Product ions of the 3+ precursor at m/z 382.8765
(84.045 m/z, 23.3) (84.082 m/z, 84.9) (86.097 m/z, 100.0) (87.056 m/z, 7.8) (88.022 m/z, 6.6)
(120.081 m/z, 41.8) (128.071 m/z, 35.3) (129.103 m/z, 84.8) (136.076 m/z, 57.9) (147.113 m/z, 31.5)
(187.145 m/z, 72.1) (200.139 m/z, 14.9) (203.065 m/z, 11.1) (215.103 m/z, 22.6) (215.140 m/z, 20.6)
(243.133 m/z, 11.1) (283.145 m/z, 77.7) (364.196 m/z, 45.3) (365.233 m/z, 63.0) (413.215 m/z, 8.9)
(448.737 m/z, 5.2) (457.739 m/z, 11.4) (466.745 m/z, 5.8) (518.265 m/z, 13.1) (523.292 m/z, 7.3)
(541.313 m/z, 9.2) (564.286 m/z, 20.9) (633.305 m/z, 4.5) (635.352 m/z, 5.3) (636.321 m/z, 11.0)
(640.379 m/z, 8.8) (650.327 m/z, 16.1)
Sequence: TLEYVKEHK
Assignment confidence: confident, 99%
Molecular formula: C52H83N13O16
Theoretical neutral mass: 1145.6081 Da
Precursor error: -0.4 ppm
Matched intensity: 56%
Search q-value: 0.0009
Source protein: FACT complex subunit (PF3D7_0517400, Q8I3T4)
Location: 330-338
Matched peaks: y1+ = 147.113 | y3+ = 413.215 | y4+ = 541.313 | y5+ = 640.379 | y7++ = 466.745 | y8++ = 523.292 | b2+ = 215.140 | y1-H2O+ = 129.103 | y7-H2O++ = 457.739 | a2+ = 187.145 | E-H2O immonium = 84.045 | K-NH3 immonium = 84.082 | L/I immonium = 86.097 | Y immonium = 136.076

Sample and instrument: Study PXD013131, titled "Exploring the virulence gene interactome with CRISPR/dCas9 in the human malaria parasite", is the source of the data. Source species: Plasmodium falciparum 3D7. Conditions of this sample: strain: 3D7. Proteolysis: trypsin. The mass spectrometer used was Q Exactive HF-X, with HCD as the fragmentation method.